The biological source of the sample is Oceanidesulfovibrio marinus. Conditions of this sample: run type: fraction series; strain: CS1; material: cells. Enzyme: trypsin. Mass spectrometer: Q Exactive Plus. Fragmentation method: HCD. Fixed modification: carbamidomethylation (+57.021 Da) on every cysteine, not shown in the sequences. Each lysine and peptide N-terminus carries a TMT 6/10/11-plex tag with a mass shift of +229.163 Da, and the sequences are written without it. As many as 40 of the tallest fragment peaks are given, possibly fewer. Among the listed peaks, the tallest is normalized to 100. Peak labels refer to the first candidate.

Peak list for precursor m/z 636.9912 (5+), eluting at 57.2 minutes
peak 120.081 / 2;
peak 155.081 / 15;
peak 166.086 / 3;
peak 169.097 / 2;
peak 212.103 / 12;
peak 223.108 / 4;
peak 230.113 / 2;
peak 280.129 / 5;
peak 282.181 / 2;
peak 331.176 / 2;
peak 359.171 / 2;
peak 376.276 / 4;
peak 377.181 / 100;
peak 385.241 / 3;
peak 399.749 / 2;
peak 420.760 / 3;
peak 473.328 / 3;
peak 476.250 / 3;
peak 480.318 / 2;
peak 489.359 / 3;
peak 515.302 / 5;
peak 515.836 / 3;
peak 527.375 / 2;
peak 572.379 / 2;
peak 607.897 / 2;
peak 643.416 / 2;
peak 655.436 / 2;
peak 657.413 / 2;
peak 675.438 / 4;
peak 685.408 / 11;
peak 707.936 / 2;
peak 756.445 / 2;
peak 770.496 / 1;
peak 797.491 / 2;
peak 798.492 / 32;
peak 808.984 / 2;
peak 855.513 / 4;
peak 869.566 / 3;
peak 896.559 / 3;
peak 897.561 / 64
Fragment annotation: y1 at 376.276, y2 at 473.328, y4(2+) at 480.318, y5(2+) at 515.836, b3 at 527.375, y6(2+) at 572.379, y7(2+) at 607.897, y8(2+) at 643.416, b4 at 655.436, y9(2+) at 707.936, y11(2+) at 808.984
Best match: IALQNAASVAGLLLTTEAAIAEKPK, probability 0.90
Modifications: only the fixed ones
Elemental formula: C135[13C]12H253N32[15N]3O41
Calculated monoisotopic mass: 3179.9102 Da
Error: +3.0 ppm
Source protein: Chaperonin GroEL (groL, A0A6P1ZMB9)
Residues: 502-526